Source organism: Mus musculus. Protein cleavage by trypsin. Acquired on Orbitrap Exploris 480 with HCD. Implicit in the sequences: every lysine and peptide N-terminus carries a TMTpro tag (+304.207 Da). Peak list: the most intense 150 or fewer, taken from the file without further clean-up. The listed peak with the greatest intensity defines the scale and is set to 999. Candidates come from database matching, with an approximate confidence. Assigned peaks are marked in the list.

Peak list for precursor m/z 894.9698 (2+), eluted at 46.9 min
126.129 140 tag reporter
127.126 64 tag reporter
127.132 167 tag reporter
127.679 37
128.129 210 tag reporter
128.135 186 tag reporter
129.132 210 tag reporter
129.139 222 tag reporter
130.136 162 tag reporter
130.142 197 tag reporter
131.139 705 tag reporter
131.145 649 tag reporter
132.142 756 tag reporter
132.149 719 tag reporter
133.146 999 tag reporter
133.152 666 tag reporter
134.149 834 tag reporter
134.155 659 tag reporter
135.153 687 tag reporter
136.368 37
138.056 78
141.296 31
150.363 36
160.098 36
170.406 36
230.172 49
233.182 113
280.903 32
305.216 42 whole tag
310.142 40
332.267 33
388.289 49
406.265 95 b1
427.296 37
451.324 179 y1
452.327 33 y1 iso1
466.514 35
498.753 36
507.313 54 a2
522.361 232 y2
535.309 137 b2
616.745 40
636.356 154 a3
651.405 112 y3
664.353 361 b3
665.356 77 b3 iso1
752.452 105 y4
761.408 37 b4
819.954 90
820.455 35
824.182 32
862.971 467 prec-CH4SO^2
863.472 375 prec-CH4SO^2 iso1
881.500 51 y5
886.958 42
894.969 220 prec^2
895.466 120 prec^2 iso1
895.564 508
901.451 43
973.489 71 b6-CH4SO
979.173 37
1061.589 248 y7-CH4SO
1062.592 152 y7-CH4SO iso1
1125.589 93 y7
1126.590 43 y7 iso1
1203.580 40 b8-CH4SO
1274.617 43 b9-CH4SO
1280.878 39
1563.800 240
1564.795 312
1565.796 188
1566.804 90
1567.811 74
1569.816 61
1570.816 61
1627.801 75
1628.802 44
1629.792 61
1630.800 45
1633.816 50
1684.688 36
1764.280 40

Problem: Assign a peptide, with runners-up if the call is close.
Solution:
- TEEPM(+15.99)ETEAK: confident, 99%